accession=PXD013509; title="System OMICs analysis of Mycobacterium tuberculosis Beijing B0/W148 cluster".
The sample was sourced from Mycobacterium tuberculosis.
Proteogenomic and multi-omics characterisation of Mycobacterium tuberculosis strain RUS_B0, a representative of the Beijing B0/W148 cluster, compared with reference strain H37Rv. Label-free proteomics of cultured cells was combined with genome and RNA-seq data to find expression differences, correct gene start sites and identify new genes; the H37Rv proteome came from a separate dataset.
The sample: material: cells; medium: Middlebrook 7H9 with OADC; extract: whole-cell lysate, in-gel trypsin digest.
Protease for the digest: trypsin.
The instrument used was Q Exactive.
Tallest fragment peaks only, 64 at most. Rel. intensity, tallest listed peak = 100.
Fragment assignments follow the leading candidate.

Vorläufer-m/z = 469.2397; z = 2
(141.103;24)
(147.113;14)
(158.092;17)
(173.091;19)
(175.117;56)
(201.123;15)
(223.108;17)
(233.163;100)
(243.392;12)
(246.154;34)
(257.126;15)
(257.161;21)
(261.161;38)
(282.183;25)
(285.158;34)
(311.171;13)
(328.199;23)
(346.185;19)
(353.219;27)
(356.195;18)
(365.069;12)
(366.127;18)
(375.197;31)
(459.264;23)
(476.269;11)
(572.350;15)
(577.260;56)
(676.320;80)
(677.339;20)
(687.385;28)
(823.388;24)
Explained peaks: {"y1 +R": 175.117, "y3 +GN": 346.185, "y4 +I": 459.264, "y5 +L": 572.350, "y6 +D": 687.385, "b3 +YSD": 366.127, "y1-NH3": 158.092, "a2": 223.108}
Candidate: YSDLIGNR (0.99)
PTMs: none | Elemental formula: C40H64N12O14 | Precursor mass error: -1.8 ppm | Bonds covered: 5 of 7 | Residues the ladder does not order: Y1-S2, G6-N7